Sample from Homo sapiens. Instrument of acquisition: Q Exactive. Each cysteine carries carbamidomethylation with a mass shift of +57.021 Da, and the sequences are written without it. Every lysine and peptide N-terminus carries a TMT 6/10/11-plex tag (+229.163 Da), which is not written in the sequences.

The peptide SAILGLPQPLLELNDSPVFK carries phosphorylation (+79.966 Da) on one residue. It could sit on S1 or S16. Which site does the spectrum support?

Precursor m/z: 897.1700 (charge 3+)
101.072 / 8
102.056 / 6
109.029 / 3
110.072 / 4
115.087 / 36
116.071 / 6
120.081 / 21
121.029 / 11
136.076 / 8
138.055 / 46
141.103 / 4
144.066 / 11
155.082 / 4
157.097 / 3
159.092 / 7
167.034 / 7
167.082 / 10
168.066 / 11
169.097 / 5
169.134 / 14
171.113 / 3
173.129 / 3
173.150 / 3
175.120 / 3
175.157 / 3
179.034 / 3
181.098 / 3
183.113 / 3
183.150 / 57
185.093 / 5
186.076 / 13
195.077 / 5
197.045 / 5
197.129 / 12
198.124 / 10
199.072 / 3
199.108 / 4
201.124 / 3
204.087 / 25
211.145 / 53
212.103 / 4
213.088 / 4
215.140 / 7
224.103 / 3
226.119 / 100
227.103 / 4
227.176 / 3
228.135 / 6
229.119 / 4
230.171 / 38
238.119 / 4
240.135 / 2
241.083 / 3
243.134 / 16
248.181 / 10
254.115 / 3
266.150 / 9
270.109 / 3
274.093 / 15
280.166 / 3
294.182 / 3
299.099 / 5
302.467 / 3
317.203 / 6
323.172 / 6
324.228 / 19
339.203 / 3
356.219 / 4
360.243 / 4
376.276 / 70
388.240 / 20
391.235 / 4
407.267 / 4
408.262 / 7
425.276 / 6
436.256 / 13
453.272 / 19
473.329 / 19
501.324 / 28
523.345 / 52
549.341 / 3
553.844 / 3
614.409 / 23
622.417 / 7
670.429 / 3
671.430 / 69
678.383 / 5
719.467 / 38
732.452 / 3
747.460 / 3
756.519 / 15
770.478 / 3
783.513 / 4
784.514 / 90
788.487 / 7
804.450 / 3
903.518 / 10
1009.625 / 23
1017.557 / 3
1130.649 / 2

b3 at 501.324, b5 at 671.430 and b6 at 784.514: consistent with S16, not with S1. Site = S16; peptide = SAILGLPQPLLELNDS[+79.9663]PVFK.

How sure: almost certain
Ion assignments: 376.276 = y1, 523.345 = y2, 622.417 = y3, 719.467 = y4, 317.203 = b1, 388.240 = b2, 501.324 = b3, 614.409 = b4, 671.430 = b5, 784.514 = b6, 1009.625 = b8, 788.487 = y5-H3PO4, 903.518 = y6-H3PO4, 1017.557 = y7-H3PO4, 1130.649 = y8-H3PO4, 473.329 = a3, 756.519 = a6, 323.172 = internal PQP, 324.228 = internal PLL, 339.203 = internal LPQ, 356.219 = internal LLE, 436.256 = internal LPQP, 453.272 = internal PLLE, 549.341 = internal PQPLL, 678.383 = internal PQPLLE, 101.072 = immonium Q, 102.056 = immonium E, 120.081 = immonium F, 230.171 = tag ion